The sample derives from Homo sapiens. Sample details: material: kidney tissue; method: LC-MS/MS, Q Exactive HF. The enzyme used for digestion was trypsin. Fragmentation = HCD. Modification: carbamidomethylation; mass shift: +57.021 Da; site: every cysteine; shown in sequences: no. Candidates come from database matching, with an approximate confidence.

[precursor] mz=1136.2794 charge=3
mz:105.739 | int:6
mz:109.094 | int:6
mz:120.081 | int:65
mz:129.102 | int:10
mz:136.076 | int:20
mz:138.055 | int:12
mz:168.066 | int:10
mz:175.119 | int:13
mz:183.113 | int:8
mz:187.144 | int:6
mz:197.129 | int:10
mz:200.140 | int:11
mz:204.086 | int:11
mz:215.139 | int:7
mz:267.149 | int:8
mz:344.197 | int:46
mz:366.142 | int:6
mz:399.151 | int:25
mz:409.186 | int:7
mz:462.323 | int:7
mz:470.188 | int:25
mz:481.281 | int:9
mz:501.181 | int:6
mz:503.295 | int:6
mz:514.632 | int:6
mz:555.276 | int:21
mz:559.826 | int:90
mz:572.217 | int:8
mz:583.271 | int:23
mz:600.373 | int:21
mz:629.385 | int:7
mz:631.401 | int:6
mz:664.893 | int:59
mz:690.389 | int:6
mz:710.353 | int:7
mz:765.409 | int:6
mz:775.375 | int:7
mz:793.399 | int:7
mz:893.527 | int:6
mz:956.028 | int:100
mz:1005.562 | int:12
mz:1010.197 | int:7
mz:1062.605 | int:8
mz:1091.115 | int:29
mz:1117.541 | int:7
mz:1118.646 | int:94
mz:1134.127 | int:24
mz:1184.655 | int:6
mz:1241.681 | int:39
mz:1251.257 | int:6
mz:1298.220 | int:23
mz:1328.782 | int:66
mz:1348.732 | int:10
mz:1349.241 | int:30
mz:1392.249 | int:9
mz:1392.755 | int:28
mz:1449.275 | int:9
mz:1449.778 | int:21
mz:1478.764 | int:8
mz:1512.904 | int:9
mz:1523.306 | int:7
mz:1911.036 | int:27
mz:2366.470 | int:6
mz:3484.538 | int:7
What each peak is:
y6+	600.373
y8+	893.527
y11+	1118.646
y11++	559.826
y13+	1328.782
y13++	664.893
y15+	1512.904
y19+	1911.036
y19++	956.028
y20++	1005.562
y23++	1134.127
y24++	1184.655
y25++	1241.681
y26++	1298.220
y27++	1348.732
y28++	1392.249
y29++	1449.275
b2+	215.139
b6+	710.353
y1-H2O+	129.102
b2-H2O+	197.129
b3-H2O+	344.197
b14-NH3+	1478.764
a2+	187.144
internal PEGD	399.151
internal FFN	409.186
internal PEGDA	470.188
internal PEGDAL	583.271
F immonium	120.081
y27++ M+1	1349.241
y28++ M+1	1392.755
y29++ M+1	1449.778
Ranked matches:
* LTFFNSTLNTSGLVPEGDALPIPGAHRPGVVTK picked at isotope +1, 90%
PTMs: none
Molecular formula: C154H245N41O46
Monoisotopic mass: 3404.8092 Da
Matched intensity: 76%
Bonds covered: 15 of 32
Taxon: Homo sapiens
Order not fixed by the main ion series: L1-T2, S11-L13, P15-D18, A19-L20, P21-I22, P23-A25, H26-R27, P28-K33